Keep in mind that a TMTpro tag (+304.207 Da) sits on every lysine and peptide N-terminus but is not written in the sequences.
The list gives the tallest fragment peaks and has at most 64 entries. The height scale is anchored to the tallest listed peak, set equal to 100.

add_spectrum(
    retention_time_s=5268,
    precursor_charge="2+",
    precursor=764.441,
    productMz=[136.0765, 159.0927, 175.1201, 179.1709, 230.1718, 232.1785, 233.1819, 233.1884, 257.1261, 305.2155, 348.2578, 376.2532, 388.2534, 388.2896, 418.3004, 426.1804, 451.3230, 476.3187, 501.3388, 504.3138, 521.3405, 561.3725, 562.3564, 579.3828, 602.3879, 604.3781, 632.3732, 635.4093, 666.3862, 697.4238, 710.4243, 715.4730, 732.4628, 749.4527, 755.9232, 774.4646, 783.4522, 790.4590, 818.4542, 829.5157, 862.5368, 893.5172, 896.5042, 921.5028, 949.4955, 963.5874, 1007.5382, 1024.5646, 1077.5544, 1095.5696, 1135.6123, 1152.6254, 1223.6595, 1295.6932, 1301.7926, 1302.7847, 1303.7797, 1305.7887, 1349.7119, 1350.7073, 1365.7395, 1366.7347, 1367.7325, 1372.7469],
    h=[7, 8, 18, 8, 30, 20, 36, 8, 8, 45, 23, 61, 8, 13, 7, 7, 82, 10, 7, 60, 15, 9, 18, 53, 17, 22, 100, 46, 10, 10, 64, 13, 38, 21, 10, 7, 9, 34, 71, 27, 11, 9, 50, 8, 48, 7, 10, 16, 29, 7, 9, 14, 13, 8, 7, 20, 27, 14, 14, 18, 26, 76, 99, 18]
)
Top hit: AQQWMQK (secure, 99%)
Elemental formula: C56[13C]14H112N14[15N]4O17S; Theoretical neutral mass: 1526.8525 Da; Matched intensity: 53%; Bond coverage: 6 of 6; Taxon: Mus musculus; Measured neutral mass: 1526.867 Da; Order not shown by the fragments: none
Peak labels:
ion	m/z
b3	632.37
y1	451.32
b4	818.45
y3	710.42
b1	376.25
b2	504.31
y2	579.38
y4	896.50
b5	949.50
intact tag	305.22
a4	790.46
b6	1077.55
a1	348.26
a3	604.38
y2-NH3	562.36
y5	1024.56
y6	1152.63
a2	476.32
y5-NH3	1007.54
prec-NH3++	755.92
y2-H2O	561.37
int(QQ)	257.13
a5	921.50
Imm-W	159.09

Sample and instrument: The sample analysed here came from Mus musculus. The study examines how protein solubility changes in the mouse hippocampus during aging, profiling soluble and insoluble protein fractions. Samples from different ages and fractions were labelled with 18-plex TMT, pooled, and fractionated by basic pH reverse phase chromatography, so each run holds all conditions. Conditions of this sample: run type: fraction series; material: hippocampus; fraction: 12. Protein cleavage by trypsin. Data were collected with HCD fragmentation on Orbitrap Exploris 480.